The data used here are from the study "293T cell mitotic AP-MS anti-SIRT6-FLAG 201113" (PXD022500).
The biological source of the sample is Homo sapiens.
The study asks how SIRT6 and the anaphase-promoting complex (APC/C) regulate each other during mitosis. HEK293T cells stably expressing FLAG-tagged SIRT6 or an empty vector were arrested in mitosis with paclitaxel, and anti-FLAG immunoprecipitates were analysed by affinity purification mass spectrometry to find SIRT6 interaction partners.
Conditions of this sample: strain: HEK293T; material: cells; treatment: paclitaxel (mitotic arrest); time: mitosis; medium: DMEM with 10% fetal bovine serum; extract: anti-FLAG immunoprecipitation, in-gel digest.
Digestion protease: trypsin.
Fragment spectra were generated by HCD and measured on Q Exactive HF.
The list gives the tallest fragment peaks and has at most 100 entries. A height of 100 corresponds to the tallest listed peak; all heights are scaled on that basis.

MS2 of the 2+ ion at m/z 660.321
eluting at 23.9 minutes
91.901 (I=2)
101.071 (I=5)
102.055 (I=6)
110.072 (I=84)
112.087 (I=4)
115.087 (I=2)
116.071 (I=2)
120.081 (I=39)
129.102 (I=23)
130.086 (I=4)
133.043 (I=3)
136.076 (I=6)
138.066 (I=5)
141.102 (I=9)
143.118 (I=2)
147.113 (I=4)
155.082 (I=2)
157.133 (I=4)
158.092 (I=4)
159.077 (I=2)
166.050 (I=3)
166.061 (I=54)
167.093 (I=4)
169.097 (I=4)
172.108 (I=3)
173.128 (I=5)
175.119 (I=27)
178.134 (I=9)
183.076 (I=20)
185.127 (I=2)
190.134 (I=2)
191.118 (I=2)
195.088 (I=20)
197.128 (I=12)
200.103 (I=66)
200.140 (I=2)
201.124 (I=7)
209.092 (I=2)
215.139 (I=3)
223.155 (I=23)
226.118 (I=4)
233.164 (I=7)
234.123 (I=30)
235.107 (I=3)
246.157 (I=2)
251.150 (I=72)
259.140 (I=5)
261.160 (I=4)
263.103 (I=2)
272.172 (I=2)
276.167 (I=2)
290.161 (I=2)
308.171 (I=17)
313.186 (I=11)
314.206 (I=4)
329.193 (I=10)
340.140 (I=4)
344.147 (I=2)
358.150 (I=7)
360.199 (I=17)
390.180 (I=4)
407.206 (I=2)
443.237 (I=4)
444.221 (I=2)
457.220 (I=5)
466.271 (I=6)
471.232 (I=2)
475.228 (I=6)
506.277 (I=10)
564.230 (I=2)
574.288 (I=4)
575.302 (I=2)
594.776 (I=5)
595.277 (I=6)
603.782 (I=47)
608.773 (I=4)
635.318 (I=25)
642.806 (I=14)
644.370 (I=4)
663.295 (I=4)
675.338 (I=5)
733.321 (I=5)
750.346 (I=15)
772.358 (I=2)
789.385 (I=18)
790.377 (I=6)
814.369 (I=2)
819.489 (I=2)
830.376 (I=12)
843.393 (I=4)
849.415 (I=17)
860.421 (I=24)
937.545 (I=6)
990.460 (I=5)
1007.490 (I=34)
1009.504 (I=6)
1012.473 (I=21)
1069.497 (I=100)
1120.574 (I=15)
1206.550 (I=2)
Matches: {"IHGYVDEVMTR": "90%"}
Elemental formula: C57H90N16O18S; Intensity explained: 49%; Source protein: NAD-dependent protein deacylase sirtuin-6 (SIRT6, Q8N6T7); Protein's organism: Homo sapiens; Neutral mass: 1318.627 Da; Order taken from the database: none
Marked peaks: 102.06 Imm-E; 110.07 Imm-H; 112.09 Imm-R-NH3; 136.08 Imm-Y; 158.09 y1-NH3; 167.09 internal-HG-CO; 175.12 y1; 195.09 internal-HG; 223.16 a2; 251.15 b2; 259.14 y2-NH3; 276.17 y2; 290.16 b3-H2O; 308.17 b3; 344.15 internal-VDE; 358.15 internal-HGY; 390.18 y3-NH3; 407.21 y3; 443.24 a4; 457.22 b8 2+; 471.23 b4; 506.28 y4; 594.78 y10-H2O 2+; 595.28 y10-NH3 2+; 603.78 y10 2+; 635.32 y5; 733.32 y6-NH3; 750.35 y6; 814.37 b7; 849.42 y7; 1012.47 y8; 1069.50 y9; 1206.55 y10